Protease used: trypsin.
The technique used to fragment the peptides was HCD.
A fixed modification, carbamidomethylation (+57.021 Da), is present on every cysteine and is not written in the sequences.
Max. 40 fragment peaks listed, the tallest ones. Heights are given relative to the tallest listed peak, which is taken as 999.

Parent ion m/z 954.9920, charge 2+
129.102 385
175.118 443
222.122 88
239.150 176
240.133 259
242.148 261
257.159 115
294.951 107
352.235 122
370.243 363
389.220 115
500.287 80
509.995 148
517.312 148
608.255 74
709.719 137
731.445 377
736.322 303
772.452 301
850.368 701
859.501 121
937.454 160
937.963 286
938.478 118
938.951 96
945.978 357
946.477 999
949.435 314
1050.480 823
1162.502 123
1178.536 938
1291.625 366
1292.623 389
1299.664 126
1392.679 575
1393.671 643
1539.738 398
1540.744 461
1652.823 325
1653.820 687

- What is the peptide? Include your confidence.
  1) KQLFTLQTVNSNGTSDR (0.99)

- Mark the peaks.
  175.12 y1
239.15 b2-H2O
240.13 b2-NH3
242.15 int. QL
257.16 b2
352.24 b3-H2O
370.24 b3
389.22 int. QLF
500.29 b4-NH3
517.31 b4
731.45 b6
736.32 y7
850.37 y8
859.50 b7
945.98 prec-H2O²⁺
946.48 prec-NH3²⁺
949.44 y9
1050.48 y10
1178.54 y11
1291.63 y12
1292.62 y12 M+1
1392.68 y13
1393.67 y13 M+1
1539.74 y14
1540.74 y14 M+1
1652.82 y15

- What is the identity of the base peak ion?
  m/z 946.477 is identified as prec-NH3²⁺, representing the whole peptide after loss of ammonia.

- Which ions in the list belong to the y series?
  y1, y7, y8, y9, y10, y11, y12, y13, y14 and y15.